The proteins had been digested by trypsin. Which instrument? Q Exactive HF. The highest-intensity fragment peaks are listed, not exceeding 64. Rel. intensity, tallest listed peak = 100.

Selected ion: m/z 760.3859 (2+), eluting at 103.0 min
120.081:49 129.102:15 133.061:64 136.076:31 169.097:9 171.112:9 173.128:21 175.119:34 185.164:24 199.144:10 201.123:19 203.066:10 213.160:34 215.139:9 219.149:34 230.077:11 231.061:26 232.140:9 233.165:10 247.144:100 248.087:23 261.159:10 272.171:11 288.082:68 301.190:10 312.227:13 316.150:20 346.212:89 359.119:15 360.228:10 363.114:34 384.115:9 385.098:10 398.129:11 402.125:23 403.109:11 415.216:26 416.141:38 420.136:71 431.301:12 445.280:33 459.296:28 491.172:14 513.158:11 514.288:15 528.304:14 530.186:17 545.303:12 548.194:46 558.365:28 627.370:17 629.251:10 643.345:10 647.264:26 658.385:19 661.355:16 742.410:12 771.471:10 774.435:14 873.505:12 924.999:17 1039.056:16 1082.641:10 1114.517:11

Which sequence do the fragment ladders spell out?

Precursor m/z = 760.3859, charge = 2+, neutral mass = 1518.757 Da.

y ladder (C-terminus first), start = water + proton (19.018):
y1 133.061: +114.043 = N
y2 248.087: +115.026 = D
y3 363.114: +115.027 = D
y4 420.136: +57.022 = G
y5 491.172: +71.036 = A
y6 548.194: +57.022 = G
y7 647.264: +99.070 = V
From the final y ion to the full peptide (MH+): 872.50 = unidentified residues

Series: b; read from: N-terminus; start: a proton (1.007):
b2 247.144: +246.137 = possibly F + V (order not shown)
b3 346.212: +99.068 = V
b4 445.280: +99.068 = V
b5 558.365: +113.085 = L/I
b ion 873.505: +315.140 = possibly E + W (order not shown)

What the steps support is <gap 246.137>VVL<gap 315.140>VGAGDDN; they leave the rest open. L is written for L/I.

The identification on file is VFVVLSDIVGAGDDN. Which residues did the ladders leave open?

246.137 Da is VF, whose residues add up to 246.137.
315.140 Da is SDI, whose residues add up to 315.143.
Peptide mass: 1518.757 Da (calculated).

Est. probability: 99%
Peak annotations: 133.061 y1; 248.087 y2; 363.114 y3; 420.136 y4; 491.172 y5; 548.194 y6; 647.264 y7; 247.144 b2; 346.212 b3; 445.280 b4; 558.365 b5; 873.505 b8; 230.077 y2-18; 231.061 y2-17; 402.125 y4-18; 403.109 y4-17; 530.186 y6-18; 629.251 y7-18; 742.410 b7-18; 219.149 a2; 173.128 int. LS-28; 185.164 int. VL-28; 199.144 int. VV; 201.123 int. LS; 203.066 int. SD; 213.160 int. VL; 288.082 int. GDD; 312.227 int. VVL; 316.150 int. LSD; 359.119 int. AGDD; 415.216 int. VLSD; 459.296 int. FVVL; 120.081 immonium F